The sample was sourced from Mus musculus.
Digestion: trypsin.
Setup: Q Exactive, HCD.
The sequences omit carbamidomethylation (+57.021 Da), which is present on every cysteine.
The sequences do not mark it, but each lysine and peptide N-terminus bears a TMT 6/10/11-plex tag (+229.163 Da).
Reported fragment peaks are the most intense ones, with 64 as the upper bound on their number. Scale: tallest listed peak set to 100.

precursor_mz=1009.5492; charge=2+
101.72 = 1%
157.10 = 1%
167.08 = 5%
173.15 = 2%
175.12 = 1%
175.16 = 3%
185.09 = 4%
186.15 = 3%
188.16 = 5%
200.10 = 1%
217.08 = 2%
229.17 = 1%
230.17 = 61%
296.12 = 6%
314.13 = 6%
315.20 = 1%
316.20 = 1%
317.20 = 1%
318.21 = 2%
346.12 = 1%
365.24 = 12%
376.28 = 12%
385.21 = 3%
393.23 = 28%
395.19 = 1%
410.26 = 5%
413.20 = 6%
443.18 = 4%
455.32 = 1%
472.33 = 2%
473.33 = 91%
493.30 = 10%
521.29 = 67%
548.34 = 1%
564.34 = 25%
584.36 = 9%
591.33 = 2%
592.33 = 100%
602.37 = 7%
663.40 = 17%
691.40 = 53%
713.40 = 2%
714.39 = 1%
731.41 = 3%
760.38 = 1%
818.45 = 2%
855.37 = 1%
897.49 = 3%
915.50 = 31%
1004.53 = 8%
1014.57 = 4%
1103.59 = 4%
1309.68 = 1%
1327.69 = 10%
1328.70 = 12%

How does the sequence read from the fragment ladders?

Converting the precursor at m/z 1009.5492 (2+) to neutral mass gives 2017.084 Da.

We read the y series from the C-terminus, starting from water plus a proton (19.018):
y1 376.28: +357.26 = K(+229.16)
y2 473.33: +97.05 = P
y3 602.37: +129.04 = E
y4 731.41: +129.04 = E
y5 818.45: +87.04 = S
y6 915.50: +97.05 = P
y7 1014.57: +99.07 = V
y 1327.69: +313.12 = a gap (residues unknown)
Remaining mass between the last y ion and MH+: 690.40 = a gap (residues unknown)

b ladder, starting at 1.007 for a proton, read from the N-terminus:
b1 393.23: +392.22 = Y with the terminal +229.16
b2 521.29: +128.06 = Q
b3 592.33: +71.04 = A
b4 691.40: +99.07 = V
b 1004.53: +313.13 = a gap (residues unknown)
b 1103.59: +99.06 = V

These singly charged ions give only part of the sequence: YQAV[313.13]VPSEEPK.

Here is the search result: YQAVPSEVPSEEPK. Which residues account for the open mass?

313.13 = PSE (calculated 313.127)
Total: 2017.077 Da calculated, 2017.084 Da from the precursor.

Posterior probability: 0.99
Peak assignments: 157.10: int(PS-CO) | 167.08: int(PS-H2O) | 185.09: int(PS) | 200.10: int(QA) | 217.08: int(SE) | 230.17: cleaved tag | 296.12: int(PSE-H2O) | 314.13: int(PSE) | 346.12: int(SEE) | 365.24: a1+ | 376.28: y1+ | 393.23: b1+ | 413.20: int(VPSE) | 443.18: int(PSEE) | 455.32: y2-H2O+ | 473.33: y2+ | 493.30: a2+ | 521.29: b2+ | 564.34: a3+ | 584.36: y3-H2O+ | 592.33: b3+ | 602.37: y3+ | 663.40: a4+ | 691.40: b4+ | 713.40: y4-H2O+ | 714.39: y4-NH3+ | 731.41: y4+ | 818.45: y5+ | 897.49: y6-H2O+ | 915.50: y6+ | 1004.53: b7+ | 1014.57: y7+ | 1103.59: b8+ | 1309.68: y10-H2O+ | 1327.69: y10+ | 1328.70: y10+ isotope